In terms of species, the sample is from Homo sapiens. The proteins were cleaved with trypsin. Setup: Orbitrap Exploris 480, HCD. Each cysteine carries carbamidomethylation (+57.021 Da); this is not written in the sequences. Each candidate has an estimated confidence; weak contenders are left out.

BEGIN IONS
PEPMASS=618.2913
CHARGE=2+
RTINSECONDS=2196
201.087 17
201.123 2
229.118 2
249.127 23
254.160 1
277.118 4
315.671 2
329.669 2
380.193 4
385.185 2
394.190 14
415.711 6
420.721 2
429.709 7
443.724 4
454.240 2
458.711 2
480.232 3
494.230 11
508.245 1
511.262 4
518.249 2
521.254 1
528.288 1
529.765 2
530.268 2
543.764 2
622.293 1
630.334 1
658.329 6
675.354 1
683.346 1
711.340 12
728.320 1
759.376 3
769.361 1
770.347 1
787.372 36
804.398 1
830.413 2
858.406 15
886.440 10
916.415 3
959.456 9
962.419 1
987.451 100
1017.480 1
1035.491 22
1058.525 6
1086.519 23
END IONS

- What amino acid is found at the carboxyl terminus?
  M (methionine).

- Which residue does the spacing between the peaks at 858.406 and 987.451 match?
  The gap comes to 129.045. The residue that fits is glutamate (E), residue mass 129.043.

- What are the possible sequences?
  AEPRQEFEVM
Reliability: confident, 99%

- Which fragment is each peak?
  249.127 → y2
1035.491 → y8
518.249 → y8++
201.087 → b2
454.240 → b4
711.340 → b6
858.406 → b7
429.709 → b7++
987.451 → b8
494.230 → b8++
1086.519 → b9
543.764 → b9++
1017.480 → y8-H2O
683.346 → a6
830.413 → a7
959.456 → a8
1058.525 → a9
201.123 → int. EV-CO
229.118 → int. EV
254.160 → int. PR
277.118 → int. EF
511.262 → int. EPRQ
658.329 → int. PRQEF
787.372 → int. PRQEFE

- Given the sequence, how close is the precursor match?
  +2.3 ppm, based on a calculated m/z of 618.2899.

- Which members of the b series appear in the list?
  b2, b4, b6, b7, b8 and b9.

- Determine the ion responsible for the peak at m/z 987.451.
  Assignment for m/z 987.451: b8, i.e. the first 8 residues (AEPRQEFE), charge 1+.

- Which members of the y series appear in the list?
  y2 and y8.